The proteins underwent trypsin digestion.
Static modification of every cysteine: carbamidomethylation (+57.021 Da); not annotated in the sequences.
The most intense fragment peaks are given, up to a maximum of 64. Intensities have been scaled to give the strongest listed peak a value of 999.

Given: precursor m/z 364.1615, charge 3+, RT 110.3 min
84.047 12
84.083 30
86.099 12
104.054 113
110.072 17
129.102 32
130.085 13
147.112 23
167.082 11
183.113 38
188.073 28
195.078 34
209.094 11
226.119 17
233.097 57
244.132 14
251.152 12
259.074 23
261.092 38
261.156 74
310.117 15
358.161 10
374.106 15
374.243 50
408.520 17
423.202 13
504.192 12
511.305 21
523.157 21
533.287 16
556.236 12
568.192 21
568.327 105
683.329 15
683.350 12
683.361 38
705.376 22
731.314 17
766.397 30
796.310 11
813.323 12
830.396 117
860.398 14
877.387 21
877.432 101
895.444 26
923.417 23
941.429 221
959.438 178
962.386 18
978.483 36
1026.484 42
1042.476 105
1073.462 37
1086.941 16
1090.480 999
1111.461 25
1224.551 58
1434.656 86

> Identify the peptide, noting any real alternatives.
1. MEM[Oxidation]DGHLNK | 98%

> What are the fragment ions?
mz,ion
147.112,y1+
261.156,y2+
374.243,y3+
511.305,y4+
568.327,y5+
683.350,y6+
830.396,y7+
959.438,y8+
261.092,b2+
523.157,b4+
129.102,y1-H2O+
130.085,y1-NH3+
244.132,y2-NH3+
766.397,y7-CH4SO+
895.444,y8-CH4SO+
941.429,y8-H2O+
233.097,a2+
358.161,precursor-H2O+++
1090.480,precursor+
310.117,int DGH
423.202,int DGHL
84.047,immonium E-H2O
84.083,immonium K-NH3
86.099,immonium L/I
104.054,immonium M
110.072,immonium H

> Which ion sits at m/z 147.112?
It is y1+ at m/z 147.112: the last residue (K), charge 1+.